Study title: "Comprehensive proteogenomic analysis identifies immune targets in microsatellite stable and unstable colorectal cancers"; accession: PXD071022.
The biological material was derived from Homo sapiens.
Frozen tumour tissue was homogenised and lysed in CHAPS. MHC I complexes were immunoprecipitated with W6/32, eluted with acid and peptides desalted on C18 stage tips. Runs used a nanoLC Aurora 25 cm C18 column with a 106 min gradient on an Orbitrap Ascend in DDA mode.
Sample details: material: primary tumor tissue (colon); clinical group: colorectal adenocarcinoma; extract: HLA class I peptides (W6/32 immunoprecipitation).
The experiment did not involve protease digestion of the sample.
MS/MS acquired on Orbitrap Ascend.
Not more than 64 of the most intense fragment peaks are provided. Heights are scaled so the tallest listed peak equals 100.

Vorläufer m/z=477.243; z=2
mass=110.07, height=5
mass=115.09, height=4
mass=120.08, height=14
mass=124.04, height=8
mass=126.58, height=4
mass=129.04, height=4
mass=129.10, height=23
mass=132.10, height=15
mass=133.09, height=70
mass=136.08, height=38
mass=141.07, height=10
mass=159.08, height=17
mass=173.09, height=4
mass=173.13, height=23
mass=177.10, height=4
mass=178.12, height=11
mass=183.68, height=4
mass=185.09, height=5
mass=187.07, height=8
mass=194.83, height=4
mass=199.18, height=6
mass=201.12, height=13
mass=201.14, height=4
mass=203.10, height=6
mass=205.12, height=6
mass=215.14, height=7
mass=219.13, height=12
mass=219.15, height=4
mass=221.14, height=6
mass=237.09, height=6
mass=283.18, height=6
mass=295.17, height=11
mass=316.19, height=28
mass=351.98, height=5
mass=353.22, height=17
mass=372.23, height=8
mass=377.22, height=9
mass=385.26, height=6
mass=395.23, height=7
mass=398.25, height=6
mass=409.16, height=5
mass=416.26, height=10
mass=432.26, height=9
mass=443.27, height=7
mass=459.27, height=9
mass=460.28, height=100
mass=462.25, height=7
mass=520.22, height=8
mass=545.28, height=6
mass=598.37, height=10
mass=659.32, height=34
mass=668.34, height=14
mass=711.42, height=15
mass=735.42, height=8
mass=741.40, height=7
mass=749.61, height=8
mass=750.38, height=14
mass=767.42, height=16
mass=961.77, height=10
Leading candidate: GEVKMNYL
Conf.: firm
Mods: none
Bonds covered: 5 of 7
Source protein: Cullin-2 (CUL2, Q13617)
Taxon: Homo sapiens
Neutral mass: 952.471 Da
Interpreted peaks: 132.10 y1 | 295.17 y2 | 668.34 y5 | 767.42 y6 | 187.07 b2 | 545.28 b5 | 659.32 b6 | 159.08 a2 | 409.16 int. MNY | 136.08 Y immonium